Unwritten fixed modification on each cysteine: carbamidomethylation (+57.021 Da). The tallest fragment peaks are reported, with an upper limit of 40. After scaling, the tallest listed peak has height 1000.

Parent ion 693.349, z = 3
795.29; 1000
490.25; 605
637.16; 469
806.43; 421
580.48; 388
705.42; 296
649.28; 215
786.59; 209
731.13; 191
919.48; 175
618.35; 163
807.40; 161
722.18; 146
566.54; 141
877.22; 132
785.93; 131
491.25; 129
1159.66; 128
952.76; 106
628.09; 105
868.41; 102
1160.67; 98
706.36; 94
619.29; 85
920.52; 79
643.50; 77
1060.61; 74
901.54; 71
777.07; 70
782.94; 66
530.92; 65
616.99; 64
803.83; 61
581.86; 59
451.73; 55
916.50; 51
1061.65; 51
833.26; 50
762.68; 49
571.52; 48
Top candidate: DPIFERSASGVLTSQPMSR
Confidence: 99%
Modified residues: none; Elemental formula: C88H144N26O30S; Share of listed intensity explained: 80%; Backbone bonds with an ion: 9 of 18; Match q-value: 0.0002; Protein match: Uncharacterized ABC transporter ATP-binding protein C16H5.08c (SPBC16H5.08c, O42943); Taxon: Schizosaccharomyces pombe; Precursor neutral mass: 2077.025 Da; Residues whose order the peaks leave open: D1-I3, F4-A8, S9-G10, P16-S18
Identified fragments: y4 at 490.25, y4 isotope at 491.25, b10(2+) at 530.92, b11-H2O(2+) at 571.52, b11(2+) at 580.48, y11(2+) at 581.86, y5 at 618.35, y5 isotope at 619.29, b12-H2O(2+) at 628.09, b12(2+) at 637.16, y6 at 705.42, y6 isotope at 706.36, b14(2+) at 731.13, b15-H2O(2+) at 785.93, b15(2+) at 795.29, y7 at 806.43, y7 isotope at 807.40, y16(2+) at 877.22, y8-H2O at 901.54, b8 at 916.50, y8 at 919.48, y8 isotope at 920.52, b18(2+) at 952.76, b10 at 1060.61, b10 isotope at 1061.65, b11 at 1159.66, b11 isotope at 1160.67

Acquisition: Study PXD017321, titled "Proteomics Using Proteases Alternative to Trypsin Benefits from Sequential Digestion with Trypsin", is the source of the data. The sample comes from Schizosaccharomyces pombe OY26. Cells lysed in RIPA with protease inhibitors, short in-gel run on 4-12% Bis-Tris gel, reduction/alkylation, in-gel digestion (AspN or GluC, 16 h), C18 StageTip desalting; nanoLC C18 110 min gradient, Orbitrap Elite, top-20 CID in ion trap. Conditions of this sample: strain: oy26; material: whole cell lysate; extract: in-gel digest with AspN. Peptides were generated by digestion with Asp-N. The mass spectrometer used was LTQ Orbitrap Elite, with CID as the fragmentation method. Fragments were measured at unit resolution, so match them within 0.5 m/z.